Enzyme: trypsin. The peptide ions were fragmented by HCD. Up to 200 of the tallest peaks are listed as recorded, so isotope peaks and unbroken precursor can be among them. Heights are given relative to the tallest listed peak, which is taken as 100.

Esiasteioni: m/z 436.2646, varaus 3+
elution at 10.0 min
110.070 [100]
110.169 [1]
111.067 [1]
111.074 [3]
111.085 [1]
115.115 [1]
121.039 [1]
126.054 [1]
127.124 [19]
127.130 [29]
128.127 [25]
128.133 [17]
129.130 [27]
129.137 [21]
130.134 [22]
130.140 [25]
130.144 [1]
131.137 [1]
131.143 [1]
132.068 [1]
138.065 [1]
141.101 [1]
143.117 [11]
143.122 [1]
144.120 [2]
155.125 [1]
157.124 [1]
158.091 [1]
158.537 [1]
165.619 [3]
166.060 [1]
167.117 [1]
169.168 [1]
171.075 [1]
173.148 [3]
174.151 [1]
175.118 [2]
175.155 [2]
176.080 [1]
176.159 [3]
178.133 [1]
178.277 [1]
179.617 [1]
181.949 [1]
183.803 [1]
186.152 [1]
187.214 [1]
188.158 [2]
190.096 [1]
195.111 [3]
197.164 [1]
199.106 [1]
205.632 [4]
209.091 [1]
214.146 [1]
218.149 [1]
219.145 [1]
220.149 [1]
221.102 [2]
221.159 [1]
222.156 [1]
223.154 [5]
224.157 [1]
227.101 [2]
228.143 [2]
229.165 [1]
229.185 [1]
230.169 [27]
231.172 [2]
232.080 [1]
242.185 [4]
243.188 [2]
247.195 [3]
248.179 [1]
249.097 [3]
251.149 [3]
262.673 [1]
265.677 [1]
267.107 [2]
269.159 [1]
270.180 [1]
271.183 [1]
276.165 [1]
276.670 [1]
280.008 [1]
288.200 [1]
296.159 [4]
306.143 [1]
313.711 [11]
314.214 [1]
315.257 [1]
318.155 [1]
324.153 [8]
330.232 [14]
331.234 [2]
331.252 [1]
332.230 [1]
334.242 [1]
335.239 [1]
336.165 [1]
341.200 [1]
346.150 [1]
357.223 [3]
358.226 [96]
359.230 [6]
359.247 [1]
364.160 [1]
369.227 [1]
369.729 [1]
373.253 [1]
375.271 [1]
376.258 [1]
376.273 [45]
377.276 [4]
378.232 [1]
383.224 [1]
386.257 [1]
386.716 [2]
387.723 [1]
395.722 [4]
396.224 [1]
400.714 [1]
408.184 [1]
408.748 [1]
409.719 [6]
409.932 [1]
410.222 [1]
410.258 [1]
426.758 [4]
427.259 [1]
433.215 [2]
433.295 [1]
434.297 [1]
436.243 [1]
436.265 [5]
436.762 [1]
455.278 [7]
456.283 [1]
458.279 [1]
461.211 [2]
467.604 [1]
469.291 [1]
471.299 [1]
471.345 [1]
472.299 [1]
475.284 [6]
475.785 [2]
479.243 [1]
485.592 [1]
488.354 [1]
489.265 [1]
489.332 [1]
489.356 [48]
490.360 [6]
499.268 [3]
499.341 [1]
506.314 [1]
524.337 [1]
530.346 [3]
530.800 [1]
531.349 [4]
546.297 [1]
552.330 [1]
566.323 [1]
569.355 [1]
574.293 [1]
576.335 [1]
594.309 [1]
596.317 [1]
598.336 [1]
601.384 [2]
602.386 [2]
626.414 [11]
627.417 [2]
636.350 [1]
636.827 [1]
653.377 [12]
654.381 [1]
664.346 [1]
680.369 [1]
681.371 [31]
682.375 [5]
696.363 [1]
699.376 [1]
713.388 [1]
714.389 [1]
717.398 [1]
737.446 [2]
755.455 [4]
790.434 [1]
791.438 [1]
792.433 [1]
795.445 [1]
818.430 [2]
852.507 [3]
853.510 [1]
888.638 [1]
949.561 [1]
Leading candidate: (tmt)-QPPEHLK(tmt) 0.99
Chemical formula: C54[13C]8H101N13[15N]2O15 | Calculated mass: 1305.7811 Da | Precursor mass error: -6.9 ppm | Share of listed intensity explained: 84% | Cleavages seen: 6 of 6 | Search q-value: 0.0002 | Order not fixed by the main ion series: none
Peak assignments:
110.070 H immonium
111.074 H immonium isotope
127.124 reporter
127.130 reporter
128.127 reporter
128.133 reporter
129.130 reporter
129.137 reporter
130.134 reporter
130.140 reporter
130.144 reporter
131.137 reporter
131.143 reporter
167.117 int. PP-CO
195.111 int. PP
199.106 int. PE-CO
209.091 int. PE-H2O
223.154 int. HL-CO
224.157 int. HL-CO isotope
227.101 int. PE
230.169 whole tag
231.172 whole tag isotope
249.097 int. EH-H2O
251.149 int. HL
267.107 int. EH
306.143 int. PPE-H2O
313.711 y3^2
314.214 y3^2 isotope
324.153 int. PPE
330.232 a1
331.234 a1 isotope
346.150 int. PEH-H2O
358.226 b1
359.230 b1 isotope
359.247 y1-NH3
364.160 int. PEH
369.227 y4-H2O^2
369.729 y4-H2O^2 isotope
376.273 y1
377.276 y1 isotope
378.232 y4^2
400.714 b5-H2O^2
409.719 b5^2
410.222 b5^2 isotope
426.758 y5^2
427.259 y5^2 isotope
436.265 prec^3
455.278 b2
456.283 b2 isotope
461.211 int. PPEH
471.345 y2-H2O
475.284 y6^2
475.785 y6^2 isotope
489.356 y2
490.360 y2 isotope
524.337 a3
552.330 b3
574.293 int. PPEHL
626.414 y3
627.417 y3 isotope
653.377 a4
654.381 a4 isotope
664.346 b4-NH3
681.371 b4
682.375 b4 isotope
737.446 y4-H2O
755.455 y4
790.434 a5
791.438 a5 isotope
818.430 b5
852.507 y5
853.510 y5 isotope
949.561 y6